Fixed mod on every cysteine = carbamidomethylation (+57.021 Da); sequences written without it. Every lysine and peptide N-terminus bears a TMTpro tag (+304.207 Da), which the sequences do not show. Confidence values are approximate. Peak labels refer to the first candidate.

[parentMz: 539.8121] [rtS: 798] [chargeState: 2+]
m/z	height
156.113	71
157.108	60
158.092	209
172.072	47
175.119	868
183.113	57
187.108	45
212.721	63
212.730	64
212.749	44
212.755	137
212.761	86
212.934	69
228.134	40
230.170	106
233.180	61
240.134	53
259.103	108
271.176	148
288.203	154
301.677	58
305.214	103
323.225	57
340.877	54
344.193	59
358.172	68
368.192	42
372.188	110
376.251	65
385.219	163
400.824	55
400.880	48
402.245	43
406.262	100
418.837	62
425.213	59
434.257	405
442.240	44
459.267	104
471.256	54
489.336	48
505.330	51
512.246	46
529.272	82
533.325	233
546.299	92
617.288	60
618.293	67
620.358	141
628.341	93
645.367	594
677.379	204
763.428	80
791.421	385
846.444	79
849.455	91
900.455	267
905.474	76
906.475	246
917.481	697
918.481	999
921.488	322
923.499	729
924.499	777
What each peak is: 175.119 [y1], 288.203 [y2], 402.245 [y3], 459.267 [y4], 546.299 [y5], 645.367 [y6], 434.257 [b1], 533.325 [b2], 620.358 [b3], 677.379 [b4], 791.421 [b5], 157.108 [y1-H2O], 158.092 [y1-NH3], 271.176 [y2-NH3], 385.219 [y3-NH3], 442.240 [y4-NH3], 529.272 [y5-NH3], 628.341 [y6-NH3], 406.262 [a1], 505.330 [a2], 763.428 [a5], 259.103 [int SGN], 358.172 [int VSGN], 372.188 [int SGNL], 305.214 [intact tag]
Likeliest peptide: EVSGNLR (prob. 99%)
PTMs: only the fixed ones
Elemental formula: C39[13C]7H80N12[15N]2O15
Monoisotopic mass: 1077.6103 Da
Mass error: -0.6 ppm
Intensity explained: 43%
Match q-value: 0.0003
Precursor neutral mass: 1077.610 Da
Order taken from the database: none

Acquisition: Sample origin: Rattus norvegicus. Conditions of this sample: material: whole brain. For digestion, trypsin was used. Spectra were recorded on Orbitrap Fusion using HCD fragmentation.